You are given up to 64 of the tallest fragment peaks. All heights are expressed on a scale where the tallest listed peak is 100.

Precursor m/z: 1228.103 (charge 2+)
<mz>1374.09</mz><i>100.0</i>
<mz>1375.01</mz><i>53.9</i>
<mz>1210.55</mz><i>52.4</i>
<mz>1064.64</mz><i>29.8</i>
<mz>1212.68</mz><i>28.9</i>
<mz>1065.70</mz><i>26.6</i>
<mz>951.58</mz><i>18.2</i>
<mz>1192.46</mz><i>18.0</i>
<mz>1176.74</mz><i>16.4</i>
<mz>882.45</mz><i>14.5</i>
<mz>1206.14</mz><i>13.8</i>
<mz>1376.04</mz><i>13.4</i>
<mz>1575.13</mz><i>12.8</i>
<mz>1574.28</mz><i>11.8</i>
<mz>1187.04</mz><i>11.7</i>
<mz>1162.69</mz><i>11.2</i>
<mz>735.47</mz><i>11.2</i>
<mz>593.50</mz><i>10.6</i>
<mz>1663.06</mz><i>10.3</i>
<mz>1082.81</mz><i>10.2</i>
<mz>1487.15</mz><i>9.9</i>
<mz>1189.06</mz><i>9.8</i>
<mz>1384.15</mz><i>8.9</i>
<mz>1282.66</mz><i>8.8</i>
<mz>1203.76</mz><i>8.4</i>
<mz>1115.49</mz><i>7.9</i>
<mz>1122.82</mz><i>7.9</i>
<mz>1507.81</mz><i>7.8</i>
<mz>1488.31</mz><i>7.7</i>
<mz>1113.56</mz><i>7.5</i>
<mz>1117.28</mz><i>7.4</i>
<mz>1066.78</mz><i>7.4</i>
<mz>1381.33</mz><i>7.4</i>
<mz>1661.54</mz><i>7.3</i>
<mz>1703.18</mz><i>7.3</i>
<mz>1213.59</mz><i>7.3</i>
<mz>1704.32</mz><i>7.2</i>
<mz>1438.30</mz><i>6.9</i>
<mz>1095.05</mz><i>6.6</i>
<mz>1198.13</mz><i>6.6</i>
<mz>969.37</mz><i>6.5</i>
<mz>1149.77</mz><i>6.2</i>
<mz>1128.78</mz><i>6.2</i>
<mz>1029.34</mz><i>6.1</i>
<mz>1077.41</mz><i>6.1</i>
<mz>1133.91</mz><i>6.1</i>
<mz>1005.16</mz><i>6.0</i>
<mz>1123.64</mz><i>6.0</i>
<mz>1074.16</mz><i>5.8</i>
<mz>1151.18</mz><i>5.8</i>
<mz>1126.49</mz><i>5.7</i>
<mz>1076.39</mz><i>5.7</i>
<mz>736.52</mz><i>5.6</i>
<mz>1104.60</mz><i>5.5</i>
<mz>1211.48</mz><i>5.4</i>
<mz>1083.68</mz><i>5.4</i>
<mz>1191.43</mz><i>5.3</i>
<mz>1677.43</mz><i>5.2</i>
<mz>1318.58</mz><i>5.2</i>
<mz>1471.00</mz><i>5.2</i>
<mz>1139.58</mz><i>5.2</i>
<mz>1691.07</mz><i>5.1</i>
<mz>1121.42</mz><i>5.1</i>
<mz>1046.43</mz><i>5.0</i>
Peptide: (+42.01)-M(+15.99)EEASFESLPAEAVLSIFADLK
How sure: 0.90
Theoretical neutral mass: 2454.1876 Da | Bonds covered: 8 of 21 | Neutral mass: 2454.191 Da | Order taken from the database: E2-F6, P10-A11, E12-L15, S16-I17, F18-K22
Annotation:
- 593.50: y5
- 1206.14: y11
- 1374.09: y13
- 1487.15: y14
- 1574.28: y15
- 1703.18: y16
- 1133.91: y21++
- 882.45: b7
- 1082.81: b9
- 1663.06: b15
- 1189.06: y11-NH3
- 735.47: b6-H2O
- 951.58: b8-H2O
- 1064.64: b9-H2O
- 1162.69: b10-NH3
- 736.52: b6-H2O isotope
- 1083.68: b9 isotope
- 1375.01: y13 isotope
- 1488.31: y14 isotope
- 1575.13: y15 isotope
- 1704.32: y16 isotope

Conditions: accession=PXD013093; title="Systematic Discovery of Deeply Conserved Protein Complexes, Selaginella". Taxon: Selaginella moellendorffii. Co-fractionation mass spectrometry of a native protein extract from the spike moss Selaginella moellendorffii to discover conserved protein complexes. One extract from green tissue was separated by size exclusion chromatography and by a triple-column ion exchange series, and each fraction was analysed by LC-MS/MS. Conditions of this sample: run type: fraction series; material: green tissue; extract: native protein extract, size exclusion chromatography; fraction: SEC fraction 20. Protein cleavage by trypsin. Acquisition instrument: Orbitrap Fusion Lumos. Fragment m/z values are accurate only to about 0.5.